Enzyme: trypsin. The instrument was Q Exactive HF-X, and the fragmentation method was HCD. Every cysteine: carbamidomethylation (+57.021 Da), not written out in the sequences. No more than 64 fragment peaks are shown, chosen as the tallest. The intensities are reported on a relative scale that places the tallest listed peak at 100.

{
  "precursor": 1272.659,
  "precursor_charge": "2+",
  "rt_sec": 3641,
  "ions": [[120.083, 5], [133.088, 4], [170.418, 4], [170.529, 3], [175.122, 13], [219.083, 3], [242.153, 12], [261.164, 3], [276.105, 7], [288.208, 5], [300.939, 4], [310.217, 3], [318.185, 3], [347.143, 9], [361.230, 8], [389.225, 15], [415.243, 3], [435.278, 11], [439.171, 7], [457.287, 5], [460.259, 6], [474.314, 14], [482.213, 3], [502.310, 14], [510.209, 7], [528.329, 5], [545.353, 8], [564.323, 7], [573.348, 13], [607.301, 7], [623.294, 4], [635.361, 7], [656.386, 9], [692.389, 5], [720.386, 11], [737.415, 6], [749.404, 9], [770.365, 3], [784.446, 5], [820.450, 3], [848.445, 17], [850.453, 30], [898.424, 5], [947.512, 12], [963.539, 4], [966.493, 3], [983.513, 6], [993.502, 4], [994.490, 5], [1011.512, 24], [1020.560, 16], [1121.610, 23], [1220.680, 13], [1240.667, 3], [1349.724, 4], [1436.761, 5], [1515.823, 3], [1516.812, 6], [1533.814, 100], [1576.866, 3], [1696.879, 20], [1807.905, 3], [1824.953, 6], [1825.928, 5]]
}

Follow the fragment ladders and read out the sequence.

Precursor: m/z 1272.659; charge: 2+; neutral mass: 2543.303 Da.

y ladder (C-terminus first), start = water + proton (19.018):
y1 175.122: +156.104 = R
y2 288.208: +113.086 = L/I
y3 435.278: +147.070 = F
y4 564.323: +129.045 = E
y5 635.361: +71.038 = A
y6 749.404: +114.043 = N
y7 850.453: +101.049 = T
y8 963.539: +113.086 = L/I
y9 1020.560: +57.021 = G
y10 1121.610: +101.050 = T
y11 1220.680: +99.070 = V
y12 1349.724: +129.044 = E
y13 1436.761: +87.037 = S
y14 1533.814: +97.053 = P
y15 1696.879: +163.065 = Y
y16 1824.953: +128.074 = Q
Mass difference, last y ion to MH+: 719.36 = a stretch of undetermined residues

The b ladder begins at 1.007 (a proton) and is read from the N-terminus:
b? 242.153: +241.146 = possibly L/I + Q
b? 389.225: +147.072 = F
b? 502.310: +113.085 = L/I
b? 573.348: +71.038 = A
b? 720.386: +147.038 = M(+15.99)
b? 848.445: +128.059 = Q
b? 1011.512: +163.067 = Y

Result: (241.146 Da)FLAM[+15.9949]QYPSEVTGLTNAEFLR, incomplete where a mass is shown. Leu and Ile weigh the same, so both are written L.

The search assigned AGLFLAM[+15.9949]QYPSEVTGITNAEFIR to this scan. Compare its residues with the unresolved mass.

AGL weighs 241.143, for the gap of 241.146.
Total: 2543.273 Da calculated, 2543.303 Da from the precursor.

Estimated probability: 99%
Annotation:
175.122 y1
288.208 y2
435.278 y3
564.323 y4
635.361 y5
749.404 y6
850.453 y7
963.539 y8
1020.560 y9
1121.610 y10
1220.680 y11
1349.724 y12
1436.761 y13
1533.814 y14
1696.879 y15
1824.953 y16
242.153 b3
389.225 b4
502.310 b5
573.348 b6
720.386 b7
848.445 b8
1011.512 b9
1807.905 y16-NH3
656.386 b7-CH4SO
784.446 b8-CH4SO
947.512 b9-CH4SO
993.502 b9-H2O
994.490 b9-NH3
361.230 a4
474.314 a5
545.353 a6
692.389 a7
820.450 a8
983.513 a9
1240.667 precursor-CH4SO^2
219.083 internal AM[+15.9949]
261.164 internal LF
276.105 internal M[+15.9949]Q
318.185 internal GLF
347.143 internal AM[+15.9949]Q
439.171 internal M[+15.9949]QY
510.209 internal AM[+15.9949]QY
120.083 imm. F